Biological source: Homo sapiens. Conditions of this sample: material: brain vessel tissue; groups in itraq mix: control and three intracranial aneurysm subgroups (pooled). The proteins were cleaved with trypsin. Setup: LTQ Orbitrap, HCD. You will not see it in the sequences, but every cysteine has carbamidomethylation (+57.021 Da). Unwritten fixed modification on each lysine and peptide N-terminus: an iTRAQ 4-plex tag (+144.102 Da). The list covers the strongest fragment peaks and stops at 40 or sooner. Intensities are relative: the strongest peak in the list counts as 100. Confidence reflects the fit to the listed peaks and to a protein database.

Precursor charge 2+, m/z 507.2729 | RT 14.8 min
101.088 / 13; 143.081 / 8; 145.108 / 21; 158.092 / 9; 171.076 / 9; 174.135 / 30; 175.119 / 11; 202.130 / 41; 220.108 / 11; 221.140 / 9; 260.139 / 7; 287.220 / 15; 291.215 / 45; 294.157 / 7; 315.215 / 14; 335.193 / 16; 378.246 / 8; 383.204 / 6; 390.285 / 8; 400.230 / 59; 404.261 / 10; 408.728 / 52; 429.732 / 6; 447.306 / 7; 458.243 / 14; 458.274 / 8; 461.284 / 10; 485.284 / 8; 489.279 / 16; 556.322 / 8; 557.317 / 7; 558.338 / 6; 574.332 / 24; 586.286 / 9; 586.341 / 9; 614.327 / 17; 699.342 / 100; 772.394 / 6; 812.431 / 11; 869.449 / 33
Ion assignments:
P[+15.9949]G-CO internal: 143.08
cleaved tag: 145.11
y1-NH3: 158.09
P[+15.9949]G internal: 171.08
a1: 174.14
y1: 175.12
b1: 202.13
a2: 287.22
b2: 315.22
y4-NH3: 383.20
y4: 400.23
b4: 485.28
b5: 614.33
y7: 699.34
y8: 812.43
Assignment: GLP[+15.9949]GEAGPR (40%)
Precursor neutral mass: 1012.531 Da